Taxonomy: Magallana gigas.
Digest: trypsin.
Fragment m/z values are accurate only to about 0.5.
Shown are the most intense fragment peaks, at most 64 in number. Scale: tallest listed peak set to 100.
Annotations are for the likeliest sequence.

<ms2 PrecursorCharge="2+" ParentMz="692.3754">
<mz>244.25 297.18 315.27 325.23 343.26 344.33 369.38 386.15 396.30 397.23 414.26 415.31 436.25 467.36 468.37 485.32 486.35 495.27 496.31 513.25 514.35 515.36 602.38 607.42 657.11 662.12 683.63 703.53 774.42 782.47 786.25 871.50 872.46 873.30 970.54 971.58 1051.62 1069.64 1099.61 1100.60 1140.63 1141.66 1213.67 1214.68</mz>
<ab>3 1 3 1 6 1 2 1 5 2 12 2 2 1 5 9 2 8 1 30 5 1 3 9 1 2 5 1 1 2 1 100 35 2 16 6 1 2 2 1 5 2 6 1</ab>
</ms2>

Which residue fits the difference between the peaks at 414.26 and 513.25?
The peaks are 98.99 apart, matching valine (V) with residue mass 99.07.

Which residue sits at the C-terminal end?
It is lysine (K).

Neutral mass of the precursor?
1382.736 Da = 2 × (m/z − 1.00728).

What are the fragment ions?
ion	m/z
y2 +PK	244.25
y3 +A	315.27
y6 +SSL	602.38
y9 +PAT	871.50
y9²⁺	436.25
y10 +V	970.54
y13 +GGE	1213.67
y13²⁺	607.42
b5	414.26
b6 +V	513.25
b9 +PAT	782.47
b13	1140.63
y7-H2O²⁺	343.26
b5-H2O	396.30
b6-H2O	495.27
a6	485.32
prec-H2O²⁺	683.63
b5 iso1	415.31
b6-H2O iso1	496.31
b6 iso1	514.35
y9 iso1	872.46
y10 iso1	971.58
b13 iso1	1141.66
y13 iso1	1214.68

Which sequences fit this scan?
AVGGEVPATSSLAPK 99%